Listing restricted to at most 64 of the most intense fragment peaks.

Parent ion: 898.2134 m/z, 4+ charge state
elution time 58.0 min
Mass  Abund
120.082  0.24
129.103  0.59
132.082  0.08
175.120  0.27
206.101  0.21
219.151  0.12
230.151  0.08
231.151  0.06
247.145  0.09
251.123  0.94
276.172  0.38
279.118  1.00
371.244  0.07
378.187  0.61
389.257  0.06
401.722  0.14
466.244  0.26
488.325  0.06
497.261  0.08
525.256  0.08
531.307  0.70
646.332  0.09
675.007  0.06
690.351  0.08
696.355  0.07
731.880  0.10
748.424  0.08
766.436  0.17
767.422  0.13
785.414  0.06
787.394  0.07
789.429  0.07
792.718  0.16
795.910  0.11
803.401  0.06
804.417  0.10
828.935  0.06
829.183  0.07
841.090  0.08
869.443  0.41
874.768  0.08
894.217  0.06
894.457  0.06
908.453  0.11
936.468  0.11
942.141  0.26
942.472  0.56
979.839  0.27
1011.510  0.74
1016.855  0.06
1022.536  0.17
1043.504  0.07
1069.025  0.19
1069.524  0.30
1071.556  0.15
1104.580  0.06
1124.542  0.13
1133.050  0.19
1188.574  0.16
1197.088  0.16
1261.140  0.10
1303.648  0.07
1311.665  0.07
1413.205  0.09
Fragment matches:
175.120 → y1 +R
531.307 → y4 +AWV
646.332 → y5 +D
401.722 → y6++ +R
466.244 → y7++ +E
696.355 → y11++
731.880 → y12++ +A
795.910 → y13++ +Q
869.443 → y14++ +F
1011.510 → y16++ +HF
1069.025 → y17++ +D
1133.050 → y18++ +Q
1197.088 → y19++ +Q
1261.140 → y20++ +K
841.090 → y20+++
1311.665 → y21++ +T
874.768 → y21+++
908.453 → y22+++ +T
942.141 → y23+++ +T
979.839 → y24+++ +I
1022.536 → y25+++ +K
1071.556 → y26+++ +F
1104.580 → y27+++ +V
279.118 → b2 +MF
378.187 → b3 +V
525.256 → b4 +F
766.436 → b6 +KI
785.414 → y6-NH3
1043.504 → y8-NH3
1303.648 → y10-NH3
787.394 → y13-NH3++
1124.542 → y18-NH3++
1188.574 → y19-NH3++
748.424 → b6-H2O
251.123 → a2
497.261 → a4
219.151 → internal FV-CO
230.151 → internal TK
247.145 → internal FV
276.172 → internal FK
389.257 → internal FKI
488.325 → internal VFKI
120.082 → Imm-F
942.472 → y23+++ iso1
1069.524 → y17++ iso1
Likeliest peptide: MFVFKITTTKQQDHFFQAAFLEERDAWVR
Confidence: very strong
Alternative assignments: none in contention
Theoretical neutral mass: 3588.7976 Da
Cleavages seen: 21 of 28
Observed mass: 3588.824 Da

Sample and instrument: Sample from Homo sapiens. Digestion of the proteins employed trypsin. How were the ions fragmented? By HCD.